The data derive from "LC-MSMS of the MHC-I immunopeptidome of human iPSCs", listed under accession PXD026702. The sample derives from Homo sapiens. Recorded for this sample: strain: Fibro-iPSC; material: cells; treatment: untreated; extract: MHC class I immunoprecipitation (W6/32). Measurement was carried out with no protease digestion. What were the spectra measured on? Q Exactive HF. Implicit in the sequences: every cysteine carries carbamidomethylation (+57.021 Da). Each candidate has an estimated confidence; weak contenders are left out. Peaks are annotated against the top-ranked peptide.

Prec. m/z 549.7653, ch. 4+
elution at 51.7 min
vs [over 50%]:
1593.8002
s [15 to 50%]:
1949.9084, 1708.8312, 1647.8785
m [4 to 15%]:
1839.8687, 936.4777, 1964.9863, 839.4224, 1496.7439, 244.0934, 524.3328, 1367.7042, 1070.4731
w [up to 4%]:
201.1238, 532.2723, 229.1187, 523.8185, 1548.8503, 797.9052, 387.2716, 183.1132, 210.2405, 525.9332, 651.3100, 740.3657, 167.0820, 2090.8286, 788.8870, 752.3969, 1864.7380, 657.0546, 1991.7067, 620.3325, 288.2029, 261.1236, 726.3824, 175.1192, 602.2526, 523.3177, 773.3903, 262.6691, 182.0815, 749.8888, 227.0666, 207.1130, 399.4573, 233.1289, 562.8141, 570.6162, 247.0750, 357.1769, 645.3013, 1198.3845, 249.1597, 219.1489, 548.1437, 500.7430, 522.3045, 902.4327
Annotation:
y1: 175.1192
y2: 288.2029
y3: 387.2716
y4: 524.3328
y4 2+: 262.6691
y9 2+: 562.8141
y10 2+: 620.3325
y11: 1367.7042
y12: 1496.7439
y13: 1593.8002
y14: 1708.8312
y15: 1839.8687
b2: 229.1187
b3: 357.1769
y12-NH3 2+: 740.3657
y13-NH3 2+: 788.8870
y16-H2O: 1949.9084
a2: 201.1238
internal DQ: 244.0934
internal MD: 247.0750
Peptide matches:
1. LDQMDPEQDREISDHVLR - near certain, 99%
Elemental formula: C90H146N28O34S; Calculated monoisotopic mass: 2195.0277 Da; Share of listed intensity explained: 66%; Bond coverage: 12 of 17; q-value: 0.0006; Measured neutral mass: 2195.032 Da